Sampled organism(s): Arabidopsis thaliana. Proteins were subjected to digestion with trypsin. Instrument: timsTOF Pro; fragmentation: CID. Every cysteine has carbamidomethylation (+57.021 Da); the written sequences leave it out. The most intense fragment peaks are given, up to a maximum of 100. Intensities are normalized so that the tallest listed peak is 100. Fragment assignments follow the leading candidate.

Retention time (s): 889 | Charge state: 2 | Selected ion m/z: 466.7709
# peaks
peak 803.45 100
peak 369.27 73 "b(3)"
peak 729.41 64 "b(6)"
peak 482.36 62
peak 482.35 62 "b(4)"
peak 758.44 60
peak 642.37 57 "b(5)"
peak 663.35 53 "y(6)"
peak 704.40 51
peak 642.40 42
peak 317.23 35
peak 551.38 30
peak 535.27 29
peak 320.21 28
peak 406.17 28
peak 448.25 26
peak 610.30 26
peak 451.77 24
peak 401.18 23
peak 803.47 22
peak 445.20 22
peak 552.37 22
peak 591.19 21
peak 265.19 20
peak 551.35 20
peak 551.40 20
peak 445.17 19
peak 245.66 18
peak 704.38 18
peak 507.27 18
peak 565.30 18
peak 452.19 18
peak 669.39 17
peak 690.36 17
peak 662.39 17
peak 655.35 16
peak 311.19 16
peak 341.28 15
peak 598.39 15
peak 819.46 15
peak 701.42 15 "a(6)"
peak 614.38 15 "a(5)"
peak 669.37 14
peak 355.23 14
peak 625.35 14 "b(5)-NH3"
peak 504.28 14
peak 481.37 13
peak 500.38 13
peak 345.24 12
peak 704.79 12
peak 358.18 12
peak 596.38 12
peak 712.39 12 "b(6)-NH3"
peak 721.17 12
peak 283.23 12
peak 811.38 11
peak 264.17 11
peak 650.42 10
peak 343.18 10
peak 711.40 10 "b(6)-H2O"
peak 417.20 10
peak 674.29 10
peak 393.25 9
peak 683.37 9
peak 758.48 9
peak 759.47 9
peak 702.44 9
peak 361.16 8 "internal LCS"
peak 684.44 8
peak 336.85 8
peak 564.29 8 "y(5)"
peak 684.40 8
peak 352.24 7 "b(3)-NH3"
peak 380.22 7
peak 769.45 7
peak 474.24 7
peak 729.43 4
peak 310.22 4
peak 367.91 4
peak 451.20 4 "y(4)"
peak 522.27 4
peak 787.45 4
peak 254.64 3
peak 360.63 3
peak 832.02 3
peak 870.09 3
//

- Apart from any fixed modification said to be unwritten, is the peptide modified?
  No, none to report.

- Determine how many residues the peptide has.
  Number of residues: 8.

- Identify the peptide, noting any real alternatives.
  RLVLCSGK, probability 95%